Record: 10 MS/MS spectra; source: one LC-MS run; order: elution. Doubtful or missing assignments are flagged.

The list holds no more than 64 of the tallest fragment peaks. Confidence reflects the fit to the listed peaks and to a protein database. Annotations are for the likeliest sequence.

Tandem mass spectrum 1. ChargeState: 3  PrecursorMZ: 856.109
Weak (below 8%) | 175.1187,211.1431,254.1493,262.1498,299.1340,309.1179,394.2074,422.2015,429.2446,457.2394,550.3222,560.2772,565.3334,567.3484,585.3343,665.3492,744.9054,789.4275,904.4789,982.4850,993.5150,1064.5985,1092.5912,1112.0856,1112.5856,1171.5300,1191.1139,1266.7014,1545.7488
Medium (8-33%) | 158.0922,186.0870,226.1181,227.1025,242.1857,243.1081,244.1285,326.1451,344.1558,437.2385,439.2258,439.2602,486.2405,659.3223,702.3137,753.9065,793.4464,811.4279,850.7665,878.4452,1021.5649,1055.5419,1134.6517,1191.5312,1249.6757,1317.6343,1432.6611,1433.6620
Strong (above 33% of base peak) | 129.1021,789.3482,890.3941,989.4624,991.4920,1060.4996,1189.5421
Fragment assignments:
326.1451: b3-H2O
344.1558: b3
158.0922: y1-NH3
439.2258: b4-H2O
226.1181: y3²⁺
1055.5419: y17²⁺
243.1081: b2
457.2394: b4
175.1187: y1
1112.5856: y18²⁺+i
429.2446: a4
1112.0856: y18²⁺
Interpretation: NQTLQKEIQGHQ[+0.9840]PRIDDIFER
P(correct): 25%
Could also be: NQTLQKEIQ[+0.9840]GHQPRIDDIFER (25%); other (50%)
The fragments leave the site open.
Observed mass: 2565.305 Da

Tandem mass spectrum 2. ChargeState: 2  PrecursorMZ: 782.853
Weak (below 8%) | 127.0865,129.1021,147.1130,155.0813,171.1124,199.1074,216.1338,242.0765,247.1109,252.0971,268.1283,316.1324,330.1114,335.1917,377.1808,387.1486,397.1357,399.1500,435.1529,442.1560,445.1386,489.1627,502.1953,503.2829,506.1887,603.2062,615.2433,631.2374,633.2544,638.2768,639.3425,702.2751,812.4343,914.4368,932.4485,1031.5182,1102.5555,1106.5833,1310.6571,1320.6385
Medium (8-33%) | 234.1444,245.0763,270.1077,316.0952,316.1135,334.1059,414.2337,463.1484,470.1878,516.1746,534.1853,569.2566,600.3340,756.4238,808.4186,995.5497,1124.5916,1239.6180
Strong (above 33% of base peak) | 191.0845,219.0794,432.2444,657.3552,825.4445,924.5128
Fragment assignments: no assignments
Interpretation: unknown
Observed mass: 1563.691 Da

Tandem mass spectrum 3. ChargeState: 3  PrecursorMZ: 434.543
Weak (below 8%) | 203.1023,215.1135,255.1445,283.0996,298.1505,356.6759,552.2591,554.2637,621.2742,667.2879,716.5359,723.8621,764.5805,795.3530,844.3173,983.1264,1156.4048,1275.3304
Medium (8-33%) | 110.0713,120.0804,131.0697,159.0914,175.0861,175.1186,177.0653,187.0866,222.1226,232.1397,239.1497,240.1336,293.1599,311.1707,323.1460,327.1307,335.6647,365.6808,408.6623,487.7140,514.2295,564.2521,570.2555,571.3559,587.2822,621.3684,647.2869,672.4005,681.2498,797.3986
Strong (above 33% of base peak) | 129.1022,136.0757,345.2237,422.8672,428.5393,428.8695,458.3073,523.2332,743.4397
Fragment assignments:
428.8695: p-NH3³⁺
428.5393: p-H2O³⁺
345.2237: y3
136.0757: immonium Y
523.2332: y9²⁺
458.3073: y4
175.1186: y1
232.1397: y2
487.7140: y8²⁺
239.1497: b2-H2O
514.2295: y9-H2O²⁺
240.1336: b2-NH3
120.0804: b2-H2O²⁺
311.1707: b3-NH3
564.2521: b10²⁺
621.3684: y5
587.2822: y10²⁺
681.2498: b6
844.3173: b7
215.1135: y2-NH3
Interpretation: QKADEAYLIGR, carrying a calcium ion in place of two protons (+37.947 Da) at an undetermined site
P(correct): 90%
Source protein: Pyruvate carboxylase, mitochondrial (PC, P11498) | Observed mass: 1300.607 Da

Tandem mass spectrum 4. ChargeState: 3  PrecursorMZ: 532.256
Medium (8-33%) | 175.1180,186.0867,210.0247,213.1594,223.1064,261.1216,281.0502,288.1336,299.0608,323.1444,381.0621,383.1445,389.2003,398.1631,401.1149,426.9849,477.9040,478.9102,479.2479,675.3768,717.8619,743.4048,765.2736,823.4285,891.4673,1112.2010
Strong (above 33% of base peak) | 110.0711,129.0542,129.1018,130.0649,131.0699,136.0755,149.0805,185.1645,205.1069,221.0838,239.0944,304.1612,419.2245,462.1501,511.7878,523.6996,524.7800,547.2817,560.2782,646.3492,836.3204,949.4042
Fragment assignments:
646.3492: y6
836.3204: b7
547.2817: y5
129.1018: y1-H2O
949.4042: b8
419.2245: y4
717.8619: y13²⁺
479.2479: y13³⁺+i
478.9102: y13³⁺
Interpretation: C[+57.0215]PQVEEAIVQSGQK and a sodium ion in place of a proton (+21.982 Da), position not fixed by the fragments
P(correct): 40%
Could also be: other (60%)
Observed mass: 1593.746 Da

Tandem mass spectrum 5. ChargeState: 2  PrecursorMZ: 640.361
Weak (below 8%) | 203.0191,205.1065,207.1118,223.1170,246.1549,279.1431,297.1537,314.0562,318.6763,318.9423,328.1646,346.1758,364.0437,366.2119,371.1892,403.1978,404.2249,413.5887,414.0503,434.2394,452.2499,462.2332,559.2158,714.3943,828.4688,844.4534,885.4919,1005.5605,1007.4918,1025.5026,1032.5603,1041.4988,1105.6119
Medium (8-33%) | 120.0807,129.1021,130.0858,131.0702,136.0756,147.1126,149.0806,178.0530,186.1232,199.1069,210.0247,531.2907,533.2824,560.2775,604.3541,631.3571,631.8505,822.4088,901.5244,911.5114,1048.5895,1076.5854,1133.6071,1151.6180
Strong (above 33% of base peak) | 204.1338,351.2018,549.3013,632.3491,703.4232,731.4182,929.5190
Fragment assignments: no assignments
Interpretation: unassigned
Observed mass: 1278.707 Da

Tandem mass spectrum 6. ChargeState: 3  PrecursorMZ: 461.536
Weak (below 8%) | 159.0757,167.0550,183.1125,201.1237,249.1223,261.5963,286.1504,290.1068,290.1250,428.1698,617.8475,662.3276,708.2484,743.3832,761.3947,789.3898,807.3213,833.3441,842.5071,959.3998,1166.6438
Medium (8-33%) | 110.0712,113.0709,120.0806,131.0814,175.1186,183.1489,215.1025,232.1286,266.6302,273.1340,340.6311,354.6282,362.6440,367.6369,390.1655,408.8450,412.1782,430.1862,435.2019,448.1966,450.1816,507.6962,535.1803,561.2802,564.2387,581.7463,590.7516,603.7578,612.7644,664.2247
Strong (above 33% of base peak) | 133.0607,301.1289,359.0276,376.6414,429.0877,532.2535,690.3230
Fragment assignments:
532.2535: y4
175.1186: y1
266.6302: y4²⁺
408.8450: y10³⁺
131.0814: a2
435.2019: y3
564.2387: y9²⁺
612.7644: y10²⁺
507.6962: y8²⁺
603.7578: y10-H2O²⁺
450.1816: y7²⁺
159.0757: b2
286.1504: y2-H2O
Interpretation: GTPLDTEVPMER with a calcium ion in place of two protons (+37.947 Da) (unlocalised)
P(correct): 90%
Source protein: Pyruvate carboxylase, mitochondrial (PC, P11498) | Observed mass: 1381.586 Da

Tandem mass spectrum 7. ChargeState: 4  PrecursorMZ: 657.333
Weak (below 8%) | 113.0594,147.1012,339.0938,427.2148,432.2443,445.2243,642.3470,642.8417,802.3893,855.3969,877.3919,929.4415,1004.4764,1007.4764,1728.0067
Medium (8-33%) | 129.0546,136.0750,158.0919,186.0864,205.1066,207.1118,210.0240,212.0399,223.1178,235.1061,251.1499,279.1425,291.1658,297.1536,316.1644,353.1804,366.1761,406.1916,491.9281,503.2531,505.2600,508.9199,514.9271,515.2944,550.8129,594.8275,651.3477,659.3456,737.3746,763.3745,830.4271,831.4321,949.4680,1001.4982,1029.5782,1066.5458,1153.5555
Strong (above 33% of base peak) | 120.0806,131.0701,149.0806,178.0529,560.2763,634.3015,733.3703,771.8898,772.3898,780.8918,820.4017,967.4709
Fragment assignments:
967.4709: y9
820.4017: y8
120.0806: immonium F
634.3015: y6
780.8918: b15²⁺
733.3703: y7
772.3898: b15-H2O²⁺+i
771.8898: b15-H2O²⁺
251.1499: b2
505.2600: y5
550.8129: b10²⁺
291.1658: y3
406.1916: y4
651.3477: b12²⁺
737.3746: b14²⁺
949.4680: y9-H2O
207.1118: FS-CO internal
830.4271: b16²⁺
515.2944: b9²⁺
366.1761: b3
235.1061: FS internal
1029.5782: b9
1066.5458: y10
642.8417: b12-NH3²⁺
642.3470: b12-H2O²⁺
802.3893: y8-H2O
Interpretation: LHDKVHTVVASNN[+0.9840]GSVFSVEVDGSK
P(correct): 90%
Monoisotopic mass: 2625.3035 Da | Source protein: Propionyl-CoA carboxylase alpha chain, mitochondrial (PCCA, P05165) | Observed mass: 2625.303 Da | Residues whose order the peaks leave open: L1-H2, K4-V9, S11-N12, N13-G14, G23-K25

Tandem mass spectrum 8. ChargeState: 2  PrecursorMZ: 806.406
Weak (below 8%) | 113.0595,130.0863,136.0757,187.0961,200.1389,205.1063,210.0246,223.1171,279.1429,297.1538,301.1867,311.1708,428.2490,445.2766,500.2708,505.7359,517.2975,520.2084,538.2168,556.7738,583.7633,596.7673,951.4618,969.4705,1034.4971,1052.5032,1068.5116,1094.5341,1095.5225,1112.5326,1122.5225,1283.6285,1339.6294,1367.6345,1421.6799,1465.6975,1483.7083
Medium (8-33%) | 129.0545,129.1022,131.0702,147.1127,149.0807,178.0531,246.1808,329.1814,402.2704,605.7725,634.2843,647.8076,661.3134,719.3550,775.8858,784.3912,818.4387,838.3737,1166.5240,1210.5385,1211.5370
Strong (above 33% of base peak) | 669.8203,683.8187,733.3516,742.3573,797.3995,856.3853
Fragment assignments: no assignments
Interpretation: none found
Observed mass: 1610.797 Da

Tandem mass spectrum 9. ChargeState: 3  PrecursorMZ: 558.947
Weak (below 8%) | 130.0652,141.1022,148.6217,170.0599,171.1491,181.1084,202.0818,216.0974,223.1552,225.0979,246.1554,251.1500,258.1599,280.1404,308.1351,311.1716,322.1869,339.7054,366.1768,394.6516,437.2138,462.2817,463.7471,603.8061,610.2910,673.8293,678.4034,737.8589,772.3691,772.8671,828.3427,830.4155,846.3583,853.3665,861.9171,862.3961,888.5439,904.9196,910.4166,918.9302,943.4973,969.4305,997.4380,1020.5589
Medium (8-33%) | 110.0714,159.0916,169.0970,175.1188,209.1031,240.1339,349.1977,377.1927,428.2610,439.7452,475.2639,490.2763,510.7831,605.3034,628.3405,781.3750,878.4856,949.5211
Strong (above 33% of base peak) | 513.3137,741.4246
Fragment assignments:
428.2610: y4
781.3750: y13²⁺
110.0714: immonium H
175.1188: y1
737.8589: y12²⁺
772.8671: y13-NH3²⁺
772.3691: y13-H2O²⁺
673.8293: y11²⁺
678.4034: y6
888.5439: y8
339.7054: y6²⁺
997.4380: b8
969.4305: a8
311.1716: b3-H2O
Interpretation: LSQYQEPLHLPGVR + a calcium ion in place of two protons (+37.947 Da) (site open)
P(correct): 90%
Source protein: Propionyl-CoA carboxylase alpha chain, mitochondrial (PCCA, P05165) | Observed mass: 1673.819 Da

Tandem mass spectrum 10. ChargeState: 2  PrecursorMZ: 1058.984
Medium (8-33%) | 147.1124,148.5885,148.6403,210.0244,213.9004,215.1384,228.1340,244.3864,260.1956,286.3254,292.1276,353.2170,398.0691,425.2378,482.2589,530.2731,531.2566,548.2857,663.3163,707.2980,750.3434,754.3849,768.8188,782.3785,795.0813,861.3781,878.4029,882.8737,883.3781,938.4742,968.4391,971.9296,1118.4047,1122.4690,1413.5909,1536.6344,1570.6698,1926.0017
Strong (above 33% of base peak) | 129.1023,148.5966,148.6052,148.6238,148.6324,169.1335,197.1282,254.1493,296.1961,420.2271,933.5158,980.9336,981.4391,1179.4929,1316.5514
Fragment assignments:
1179.4929: y10
981.4391: y17²⁺+i
1316.5514: y11
129.1023: a2
296.1961: VPV internal
980.9336: y17²⁺
254.1493: b3
420.2271: y3
353.2170: b4
878.4029: y7
147.1124: y1
425.2378: PVVE internal
1536.6344: y13
260.1956: y2
883.3781: y15²⁺+i
531.2566: y4-NH3
482.2589: PVVEG internal
1122.4690: y9
663.3163: y5
548.2857: y4
971.9296: y17-H2O²⁺
750.3434: y6
938.4742: b9
530.2731: y4-H2O
882.8737: y15²⁺
768.8188: y13²⁺
861.3781: y7-NH3
Interpretation: GVPVVEGYHGEDQSDQC[+57.0215]LK
P(correct): 99%
Monoisotopic mass: 2115.9531 Da | Source protein: Methylcrotonoyl-CoA carboxylase subunit alpha, mitochondrial (MCCC1, Q96RQ3) | Observed mass: 2115.953 Da | Residues whose order the peaks leave open: G1-V2, V5-E6, G7-Y8, E11-D12

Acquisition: Biological source: Homo sapiens. Biotin labelling overnight in living cells, lysis, streptavidin bead pull-down, on-bead trypsin digestion, C18 cleanup; nanoLC on 50 cm PepMap C18 over 95 min, Orbitrap Fusion Lumos, data-dependent HCD. Sample conditions: material: cells; extract: streptavidin pull-down of biotinylated proteins. Proteins were digested with trypsin. Mass spectrometer Orbitrap Fusion Lumos, fragmentation HCD.